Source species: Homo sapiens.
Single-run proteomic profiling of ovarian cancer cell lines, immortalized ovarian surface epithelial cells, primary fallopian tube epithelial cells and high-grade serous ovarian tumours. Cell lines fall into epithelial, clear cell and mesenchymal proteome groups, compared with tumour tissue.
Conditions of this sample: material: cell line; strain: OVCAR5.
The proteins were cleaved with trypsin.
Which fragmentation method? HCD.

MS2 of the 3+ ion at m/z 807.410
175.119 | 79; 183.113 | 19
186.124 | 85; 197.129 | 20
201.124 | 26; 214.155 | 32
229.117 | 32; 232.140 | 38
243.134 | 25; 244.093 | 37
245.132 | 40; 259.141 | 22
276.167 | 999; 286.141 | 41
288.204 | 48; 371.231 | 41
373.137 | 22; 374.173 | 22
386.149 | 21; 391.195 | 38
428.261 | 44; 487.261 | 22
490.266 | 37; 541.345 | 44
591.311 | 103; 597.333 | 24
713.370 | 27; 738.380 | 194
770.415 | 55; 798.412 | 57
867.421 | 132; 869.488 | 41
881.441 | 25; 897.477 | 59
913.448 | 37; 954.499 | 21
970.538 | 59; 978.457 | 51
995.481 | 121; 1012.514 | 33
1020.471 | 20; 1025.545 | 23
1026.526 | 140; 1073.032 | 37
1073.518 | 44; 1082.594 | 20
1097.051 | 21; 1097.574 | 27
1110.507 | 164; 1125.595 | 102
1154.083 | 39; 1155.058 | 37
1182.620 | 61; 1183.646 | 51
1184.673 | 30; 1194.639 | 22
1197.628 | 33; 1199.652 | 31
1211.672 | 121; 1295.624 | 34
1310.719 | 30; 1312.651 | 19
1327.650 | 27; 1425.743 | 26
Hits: {"LN[+0.9840]GLENRVEVGKDQEFTVDTR": "very high"}
Modified residues: deamidation on N2; Chemical formula: C102H166N30O38; Matched intensity: 74%; Bonds covered: 17 of 20; Protein match: Filamin-B (FLNB, O75369); Taxon: Homo sapiens; Precursor neutral mass: 2419.208 Da; Order not fixed by the main ion series: L4-R7
Ion assignments: {"175.119": "y1", "276.167": "y2", "391.195": "y3", "490.266": "y4", "591.311": "y5", "738.380": "y6", "867.421": "y7", "995.481": "y8", "1110.507": "y9", "1295.624": "y11", "1154.083": "y20^2+", "229.117": "b2", "286.141": "b3", "798.412": "b7", "897.477": "b8", "1026.526": "b9", "1125.595": "b10", "1182.620": "b11", "1310.719": "b12", "1425.743": "b13", "713.370": "b13^2+", "1073.032": "b19^2+", "259.141": "y2-NH3", "374.173": "y3-NH3", "978.457": "y8-NH3", "881.441": "y15-NH3^2+", "201.124": "a2", "770.415": "a7", "869.488": "a8", "186.124": "GK internal", "243.134": "LE internal", "244.093": "EN internal", "373.137": "DQE internal"}